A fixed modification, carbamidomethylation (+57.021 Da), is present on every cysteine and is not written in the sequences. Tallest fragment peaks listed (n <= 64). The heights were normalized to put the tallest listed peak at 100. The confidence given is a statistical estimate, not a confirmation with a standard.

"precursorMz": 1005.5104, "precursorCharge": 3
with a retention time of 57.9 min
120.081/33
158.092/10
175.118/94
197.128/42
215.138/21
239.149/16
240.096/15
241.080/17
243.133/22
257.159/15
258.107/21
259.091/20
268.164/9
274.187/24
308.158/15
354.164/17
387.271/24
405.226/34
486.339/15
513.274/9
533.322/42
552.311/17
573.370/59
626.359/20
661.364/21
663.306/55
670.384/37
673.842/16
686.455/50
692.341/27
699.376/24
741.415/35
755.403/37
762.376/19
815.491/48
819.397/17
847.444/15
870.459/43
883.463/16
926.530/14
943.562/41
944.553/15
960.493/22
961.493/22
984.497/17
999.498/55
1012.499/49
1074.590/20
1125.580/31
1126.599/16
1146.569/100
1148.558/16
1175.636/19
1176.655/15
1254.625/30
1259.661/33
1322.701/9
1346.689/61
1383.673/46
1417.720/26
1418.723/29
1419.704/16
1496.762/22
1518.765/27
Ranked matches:
  VREQLEQELEELTASLFEEAHKMVR | confident
PTMs: none; Elemental formula: C130H212N36O44S; Precursor mass error: -2.8 ppm; Intensity explained: 65%; Organism: Homo sapiens; Observed mass: 3013.509 Da; Residues whose order the peaks leave open: V1-Q4
Assignments:
120.081  b2-NH3^2
158.092  y1-NH3
175.118  y1
197.128  internal LT-H2O
215.138  internal LT
239.149  b2-NH3
240.096  internal EQ-H2O
241.080  internal EE-H2O
243.133  internal LE
257.159  y2-NH3
258.107  internal EQ
259.091  internal EE
274.187  y2
405.226  y3
513.274  b4
533.322  y4
626.359  b5
670.384  y5
673.842  y11^2
692.341  b11^2
741.415  y6
755.403  b6
870.459  y7
883.463  b7
999.498  y8
1012.499  b8
1125.580  b9
1146.569  y9
1254.625  b10
1259.661  y10
1346.689  y11
1383.673  b11
1417.720  y12
1418.723  y12 isotope
1496.762  b12
1518.765  y13

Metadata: The origin of the sample is Homo sapiens. The enzyme used for digestion was trypsin. The fragments were produced by HCD.